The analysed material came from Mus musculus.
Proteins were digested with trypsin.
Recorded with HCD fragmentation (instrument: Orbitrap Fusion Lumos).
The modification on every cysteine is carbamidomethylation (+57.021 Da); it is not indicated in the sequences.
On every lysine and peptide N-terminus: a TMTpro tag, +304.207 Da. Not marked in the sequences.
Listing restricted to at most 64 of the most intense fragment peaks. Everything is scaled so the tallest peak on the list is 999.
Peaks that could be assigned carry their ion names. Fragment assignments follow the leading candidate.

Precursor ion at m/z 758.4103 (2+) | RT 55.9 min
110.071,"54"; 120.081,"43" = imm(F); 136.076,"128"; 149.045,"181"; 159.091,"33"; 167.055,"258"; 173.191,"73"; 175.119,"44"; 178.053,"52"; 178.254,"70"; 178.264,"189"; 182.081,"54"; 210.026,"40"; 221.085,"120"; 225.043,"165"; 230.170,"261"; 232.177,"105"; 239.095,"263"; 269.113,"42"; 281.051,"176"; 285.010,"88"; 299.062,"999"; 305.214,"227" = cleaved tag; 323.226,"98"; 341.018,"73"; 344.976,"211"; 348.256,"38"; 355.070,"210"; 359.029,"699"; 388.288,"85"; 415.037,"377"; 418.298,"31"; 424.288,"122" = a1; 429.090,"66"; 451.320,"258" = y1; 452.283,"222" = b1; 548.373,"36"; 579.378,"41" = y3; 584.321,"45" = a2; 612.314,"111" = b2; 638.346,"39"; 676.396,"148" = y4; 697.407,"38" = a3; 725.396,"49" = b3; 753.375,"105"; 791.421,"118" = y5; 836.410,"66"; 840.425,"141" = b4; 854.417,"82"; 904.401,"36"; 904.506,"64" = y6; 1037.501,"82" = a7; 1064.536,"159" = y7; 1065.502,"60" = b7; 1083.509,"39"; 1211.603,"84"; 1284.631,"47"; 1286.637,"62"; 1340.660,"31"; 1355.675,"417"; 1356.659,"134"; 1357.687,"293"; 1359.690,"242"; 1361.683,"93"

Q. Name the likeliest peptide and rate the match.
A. FCLDN[-17.0265]GAK
ID confidence: fairly confident

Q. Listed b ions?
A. b1, b2, b3, b4 and b7.

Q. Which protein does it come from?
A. Phosphoglycerate kinase 1 (Pgk1, P09411), residues 49 to 56.

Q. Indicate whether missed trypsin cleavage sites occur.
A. No, none.

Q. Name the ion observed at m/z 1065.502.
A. m/z 1065.502 is labelled b7, which refers to the first 7 residues (FCLDNGA), charge 1+.